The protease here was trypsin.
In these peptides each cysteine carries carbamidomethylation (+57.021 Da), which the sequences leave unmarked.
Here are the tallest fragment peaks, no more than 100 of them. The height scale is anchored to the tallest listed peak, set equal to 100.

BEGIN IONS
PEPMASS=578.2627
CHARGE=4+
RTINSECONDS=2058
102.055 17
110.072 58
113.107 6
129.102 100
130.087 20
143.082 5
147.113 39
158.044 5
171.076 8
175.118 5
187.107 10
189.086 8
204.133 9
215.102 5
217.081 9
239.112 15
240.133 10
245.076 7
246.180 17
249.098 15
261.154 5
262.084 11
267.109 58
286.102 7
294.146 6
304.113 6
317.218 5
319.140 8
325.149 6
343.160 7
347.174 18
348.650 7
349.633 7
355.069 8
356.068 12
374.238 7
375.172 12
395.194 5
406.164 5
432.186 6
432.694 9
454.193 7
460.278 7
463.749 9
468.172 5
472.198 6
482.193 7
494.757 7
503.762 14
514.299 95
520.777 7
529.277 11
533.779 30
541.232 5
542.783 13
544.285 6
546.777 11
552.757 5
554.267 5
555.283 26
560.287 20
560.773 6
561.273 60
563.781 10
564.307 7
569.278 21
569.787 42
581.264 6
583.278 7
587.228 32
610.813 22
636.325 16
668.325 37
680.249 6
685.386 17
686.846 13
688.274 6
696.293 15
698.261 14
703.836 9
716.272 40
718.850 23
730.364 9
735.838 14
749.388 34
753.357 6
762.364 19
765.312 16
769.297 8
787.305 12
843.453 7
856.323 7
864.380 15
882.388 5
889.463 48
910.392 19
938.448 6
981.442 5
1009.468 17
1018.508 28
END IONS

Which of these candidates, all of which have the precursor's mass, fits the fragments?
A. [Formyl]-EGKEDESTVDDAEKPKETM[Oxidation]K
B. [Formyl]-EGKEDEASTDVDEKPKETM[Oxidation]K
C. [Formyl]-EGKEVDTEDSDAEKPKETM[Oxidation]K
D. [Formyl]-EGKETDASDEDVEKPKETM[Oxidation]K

B, that is, [Formyl]-EGKEDEASTDVDEKPKETM[Oxidation]K.

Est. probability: 85%
Ion assignments: immonium E at 102.055; y1-H2O at 129.102; y1-NH3 at 130.087; y1 at 147.113; b1 at 158.044; internal-STD-H2O at 286.102; y2 at 294.146; internal-STD at 304.113; b3-H2O at 325.149; b3 at 343.160; b6-H2O^2+ at 349.633; y3 at 395.194; b4-H2O at 454.193; b4 at 472.198; y8-H2O^2+ at 494.757; y8^2+ at 503.762; y9-CH4SO^2+ at 529.277; y9-NH3^2+ at 552.757; y9^2+ at 561.273; b5 at 587.228; y10^2+ at 610.813; y11-CH4SO^2+ at 636.325; y11^2+ at 668.325; y6-CH4SO at 685.386; y12-CH4SO^2+ at 686.846; a6 at 688.274; b6-H2O at 698.261; b6 at 716.272; y12^2+ at 718.850; y13-CH4SO^2+ at 730.364; y6 at 749.388; y13-H2O^2+ at 753.357; y13^2+ at 762.364; b7-H2O at 769.297; b7 at 787.305; b8-H2O at 856.323